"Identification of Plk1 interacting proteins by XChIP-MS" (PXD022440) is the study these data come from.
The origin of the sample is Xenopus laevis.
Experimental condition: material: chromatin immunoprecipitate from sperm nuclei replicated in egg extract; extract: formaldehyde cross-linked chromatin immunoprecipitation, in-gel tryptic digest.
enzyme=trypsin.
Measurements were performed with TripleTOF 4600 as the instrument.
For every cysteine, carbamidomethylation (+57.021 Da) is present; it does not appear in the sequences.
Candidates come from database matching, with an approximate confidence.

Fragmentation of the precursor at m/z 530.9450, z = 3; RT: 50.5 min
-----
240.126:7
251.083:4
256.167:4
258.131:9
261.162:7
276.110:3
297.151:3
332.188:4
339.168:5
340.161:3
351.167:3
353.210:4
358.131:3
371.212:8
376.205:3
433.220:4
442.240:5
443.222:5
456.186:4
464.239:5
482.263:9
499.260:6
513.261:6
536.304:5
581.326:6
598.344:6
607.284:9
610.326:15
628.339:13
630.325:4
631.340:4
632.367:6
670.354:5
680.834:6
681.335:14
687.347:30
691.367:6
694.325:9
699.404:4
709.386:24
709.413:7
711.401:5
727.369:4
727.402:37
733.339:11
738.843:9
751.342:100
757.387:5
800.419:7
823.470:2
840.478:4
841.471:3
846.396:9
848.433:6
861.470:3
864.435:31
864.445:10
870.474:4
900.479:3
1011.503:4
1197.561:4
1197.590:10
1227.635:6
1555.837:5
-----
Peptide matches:
#1 EKLEQVLGSM[Oxidation]QANK	strong
Mods: oxidation on M10
Formula: C66H115N19O24S
Precursor error: +3.1 ppm
Cleavages seen: 6 of 13
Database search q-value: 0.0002
Labelled peaks:
y3	332.188
y4-H2O	442.240
y4-NH3	443.222
b4-H2O	482.263
y5	607.284
b5-H2O	610.326
b5	628.339
b11++	630.325
y7-CH4SO	687.347
y6	694.325
a6	699.404
b6-H2O	709.386
b6	727.402
y7-H2O	733.339
y7	751.342
b7-NH3	823.470
b7	840.478
y8	864.435